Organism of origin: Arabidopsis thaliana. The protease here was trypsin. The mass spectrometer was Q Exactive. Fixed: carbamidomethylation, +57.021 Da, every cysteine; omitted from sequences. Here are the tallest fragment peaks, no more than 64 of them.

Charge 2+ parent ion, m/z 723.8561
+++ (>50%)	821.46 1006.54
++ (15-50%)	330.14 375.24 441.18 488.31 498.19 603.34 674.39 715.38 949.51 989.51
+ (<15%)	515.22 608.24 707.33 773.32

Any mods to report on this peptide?
Reportable modification: yes; cyclisation to pyroglutamate on the N-terminus.

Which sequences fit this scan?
{"(-17.03)-QSGGQGQFADITVR": "99%"}

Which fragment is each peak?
{"1006.54": "y9", "821.46": "y7", "674.39": "y6", "488.31": "y4", "603.34": "y5", "949.51": "y8", "498.19": "b6", "375.24": "y3", "441.18": "b5", "989.51": "y9-NH3", "773.32": "b8", "608.24": "b7-H2O"}

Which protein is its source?
Elongation factor G, chloroplastic (CPEFG, Q9SI75), residues 586 to 599 (not unique: other genes encoding it, 3).

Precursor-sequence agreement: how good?
Referenced to the computed m/z of 723.8522, the error is +5.3 ppm.

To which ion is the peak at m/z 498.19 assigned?
At m/z 498.19 the ion is b6, which denotes the first 6 residues (QSGGQG), charge 1+.

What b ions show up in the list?
b5, b6 and b8.